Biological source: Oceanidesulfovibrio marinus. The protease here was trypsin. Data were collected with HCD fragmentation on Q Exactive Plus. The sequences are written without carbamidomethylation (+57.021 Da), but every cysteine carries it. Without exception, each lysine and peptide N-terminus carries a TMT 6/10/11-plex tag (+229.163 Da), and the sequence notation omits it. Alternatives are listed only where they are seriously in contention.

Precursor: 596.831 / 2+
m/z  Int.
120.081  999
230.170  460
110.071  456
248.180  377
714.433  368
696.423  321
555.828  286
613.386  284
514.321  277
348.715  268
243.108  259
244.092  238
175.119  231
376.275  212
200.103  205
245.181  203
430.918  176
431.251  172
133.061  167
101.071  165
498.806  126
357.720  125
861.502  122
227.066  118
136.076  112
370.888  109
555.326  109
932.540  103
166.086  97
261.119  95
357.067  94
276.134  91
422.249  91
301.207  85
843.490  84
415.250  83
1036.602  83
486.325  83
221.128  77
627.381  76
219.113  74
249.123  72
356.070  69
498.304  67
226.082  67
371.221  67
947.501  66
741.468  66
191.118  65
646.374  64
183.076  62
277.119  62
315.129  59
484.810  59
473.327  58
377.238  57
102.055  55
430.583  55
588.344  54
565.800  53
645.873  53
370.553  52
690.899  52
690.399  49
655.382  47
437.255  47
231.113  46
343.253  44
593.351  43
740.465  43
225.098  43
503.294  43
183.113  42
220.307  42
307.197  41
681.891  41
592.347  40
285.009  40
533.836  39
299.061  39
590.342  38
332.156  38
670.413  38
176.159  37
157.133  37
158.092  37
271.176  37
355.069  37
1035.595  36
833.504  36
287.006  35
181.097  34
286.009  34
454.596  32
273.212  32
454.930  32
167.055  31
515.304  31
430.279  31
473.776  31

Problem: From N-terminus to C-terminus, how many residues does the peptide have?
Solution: Number of residues: 9.

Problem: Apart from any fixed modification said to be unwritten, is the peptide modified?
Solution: No, there is none to report.

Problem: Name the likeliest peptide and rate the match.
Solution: {"ANVVTFAQN": "99%"}

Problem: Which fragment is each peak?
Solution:
mz,ion
101.071,imm. Q
120.081,imm. F
133.061,y1
230.170,intact tag
243.108,y2-H2O
244.092,y2-NH3
261.119,y2
273.212,a1
301.207,b1
315.129,y3-NH3
332.156,y3
415.250,b2
486.325,a3
514.321,b3
613.386,b4
696.423,b5-H2O
714.433,b5
833.504,a6
843.490,b6-H2O
861.502,b6
932.540,b7

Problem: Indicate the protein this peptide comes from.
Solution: Molybdate ABC transporter substrate-binding protein (modA, A0A6P1ZHP4), residues 100 to 108.